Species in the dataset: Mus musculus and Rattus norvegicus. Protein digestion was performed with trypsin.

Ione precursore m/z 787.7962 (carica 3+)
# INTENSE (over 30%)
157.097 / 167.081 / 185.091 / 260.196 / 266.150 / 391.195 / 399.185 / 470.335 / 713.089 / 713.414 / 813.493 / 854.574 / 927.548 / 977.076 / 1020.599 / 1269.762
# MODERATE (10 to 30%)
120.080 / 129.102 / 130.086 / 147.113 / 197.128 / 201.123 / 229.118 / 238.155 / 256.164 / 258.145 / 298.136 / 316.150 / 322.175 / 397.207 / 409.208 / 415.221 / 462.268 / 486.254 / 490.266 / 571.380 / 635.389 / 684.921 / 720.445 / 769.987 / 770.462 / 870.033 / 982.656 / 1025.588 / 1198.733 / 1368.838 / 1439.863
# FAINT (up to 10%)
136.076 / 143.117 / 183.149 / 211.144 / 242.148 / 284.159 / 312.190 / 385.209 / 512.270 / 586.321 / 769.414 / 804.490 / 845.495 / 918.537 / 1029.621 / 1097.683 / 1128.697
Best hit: [Gln->pyro-Glu]-QLPSVDISVAVATDKGLITPIIK
Confidence: 0.99
Mods: cyclisation to pyroglutamate on the N-terminus; Molecular formula: C108H185N25O33; Error: +4.3 ppm; From protein: Pyruvate dehydrogenase protein X component, mitochondrial (Pdhx, Q8BKZ9); Location: 357-379; Taxon: Mus musculus
Fragment annotation: 129.102 y1-18, 130.086 y1-17, 147.113 y1, 157.097 PS-28 internal, 167.081 PS-18 internal, 183.149 LP-28 internal, 185.091 PS internal, 197.128 a2, 201.123 IS internal, 211.144 LP internal, 229.118 DI internal, 242.148 AVA internal, 258.145 SVA internal, 260.196 y2, 266.150 PSV-18 internal, 284.159 PSV internal, 298.136 DIS-18 internal, 312.190 ITP internal, 316.150 DIS internal, 322.175 b3, 391.195 b4-18, 399.185 PSVD internal, 409.208 b4, 415.221 SVDI internal, 470.335 y4, 490.266 b5-18, 512.270 PSVDI internal, 571.380 y5, 635.389 y12^2+, 684.921 y13^2+, 713.089 y21^3+, 713.414 y21^3+ 13C, 720.445 y14^2+, 769.987 y15^2+, 804.490 y16-18^2+, 813.493 y16^2+, 854.574 y8, 870.033 y17^2+, 918.537 y18-18^2+, 927.548 y18^2+, 977.076 y19^2+, 982.656 y9, 1020.599 y20^2+, 1097.683 y10, 1198.733 y11, 1269.762 y12, 1368.838 y13, 1439.863 y14